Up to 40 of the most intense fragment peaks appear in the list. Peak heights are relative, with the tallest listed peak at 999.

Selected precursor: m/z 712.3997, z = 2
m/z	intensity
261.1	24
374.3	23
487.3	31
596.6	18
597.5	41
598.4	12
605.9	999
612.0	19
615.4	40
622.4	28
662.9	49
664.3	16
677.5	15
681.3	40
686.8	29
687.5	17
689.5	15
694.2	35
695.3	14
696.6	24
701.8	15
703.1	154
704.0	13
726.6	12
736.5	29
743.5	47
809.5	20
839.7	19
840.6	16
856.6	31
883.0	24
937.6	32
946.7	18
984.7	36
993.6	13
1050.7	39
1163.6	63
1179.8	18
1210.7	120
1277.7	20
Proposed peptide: VNPEQLQQLINK
Estimated confidence: secure
Close rivals: none close
Modifications: none; Molecular formula: C62H106N18O20; Monoisotopic mass: 1422.7831 Da; Precursor mass error: +1.2 ppm; Cleavages seen: 10 of 11; Species: Staphylococcus aureus; Stretches of unproven order: P3-E4
Fragment ions:
* 605.9 = y10 2+
* 703.1 = precursor-H2O 2+
* 1210.7 = y10
* 1163.6 = b10
* 662.9 = y11 2+
* 743.5 = y6
* 597.5 = y5-H2O
* 681.3 = b6
* 615.4 = y5
* 1050.7 = b9
* 984.7 = y8
* 937.6 = b8
* 487.3 = y4
* 856.6 = y7
* 261.1 = y2
* 374.3 = y3
* 1277.7 = b11
* 809.5 = b7

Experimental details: The sample was obtained from Staphylococcus aureus subsp. aureus str. Newman. Recorded for this sample: strain: Newman; material: cells; medium: chemically defined medium without methionine; treatment: methionine addition after methionine deprivation; dose: 10 mM methionine; time: 240 min after methionine addition; method: Orbitrap Elite, label-free. enzyme=trypsin. Fragmented using CID. The fragment scans are low resolution (about ±0.5 m/z).